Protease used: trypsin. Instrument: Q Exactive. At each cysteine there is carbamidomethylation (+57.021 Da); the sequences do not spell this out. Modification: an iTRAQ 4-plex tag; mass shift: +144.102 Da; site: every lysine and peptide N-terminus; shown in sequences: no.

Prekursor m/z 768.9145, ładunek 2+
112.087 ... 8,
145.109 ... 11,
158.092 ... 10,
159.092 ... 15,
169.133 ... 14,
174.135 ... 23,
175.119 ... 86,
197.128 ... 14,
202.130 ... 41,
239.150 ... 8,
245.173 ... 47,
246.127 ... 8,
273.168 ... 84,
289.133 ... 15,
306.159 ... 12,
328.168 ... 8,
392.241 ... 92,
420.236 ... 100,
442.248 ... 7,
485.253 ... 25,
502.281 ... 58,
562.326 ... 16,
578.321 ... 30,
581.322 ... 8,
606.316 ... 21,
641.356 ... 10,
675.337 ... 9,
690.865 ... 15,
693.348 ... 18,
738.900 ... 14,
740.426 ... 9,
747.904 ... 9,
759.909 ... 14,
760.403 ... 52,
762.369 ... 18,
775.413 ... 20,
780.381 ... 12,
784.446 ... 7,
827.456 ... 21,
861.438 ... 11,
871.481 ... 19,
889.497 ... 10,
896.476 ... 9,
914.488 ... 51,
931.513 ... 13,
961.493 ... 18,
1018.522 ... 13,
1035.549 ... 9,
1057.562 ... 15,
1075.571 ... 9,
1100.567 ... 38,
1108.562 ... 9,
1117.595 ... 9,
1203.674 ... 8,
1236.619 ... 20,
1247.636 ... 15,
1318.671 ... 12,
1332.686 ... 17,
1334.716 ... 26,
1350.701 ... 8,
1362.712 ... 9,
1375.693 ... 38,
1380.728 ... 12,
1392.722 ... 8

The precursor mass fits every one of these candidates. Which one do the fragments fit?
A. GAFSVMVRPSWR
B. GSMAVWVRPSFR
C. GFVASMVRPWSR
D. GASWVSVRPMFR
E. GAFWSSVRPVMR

Option E. b and y ions with a match: 6 for A, 3 for B, 4 for C, 4 for D and 13 for E.

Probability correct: 99%
Peak assignments: 112.087 imm. R-NH3; 145.109 tag ion; 158.092 y1-NH3; 159.092 imm. W; 169.133 PV-CO internal; 174.135 a1; 175.119 y1; 197.128 PV internal; 202.130 b1; 245.173 a2; 273.168 b2; 289.133 y2-NH3; 306.159 y2; 328.168 PVM internal; 392.241 a3; 420.236 b3; 485.253 y4-NH3; 502.281 y4; 578.321 a4; 606.316 b4; 641.356 y5-NH3; 675.337 b5-H2O; 693.348 b5; 740.426 y6-NH3; 759.909 precursor-H2O^2+; 760.403 precursor-NH3^2+; 762.369 b6-H2O; 780.381 b6; 827.456 y7-NH3; 861.438 b7-H2O; 914.488 y8-NH3; 931.513 y8; 1018.522 b8-NH3; 1035.549 b8; 1100.567 y9-NH3; 1117.595 y9; 1247.636 y10-NH3; 1318.671 y11-NH3; 1334.716 a11; 1362.712 b11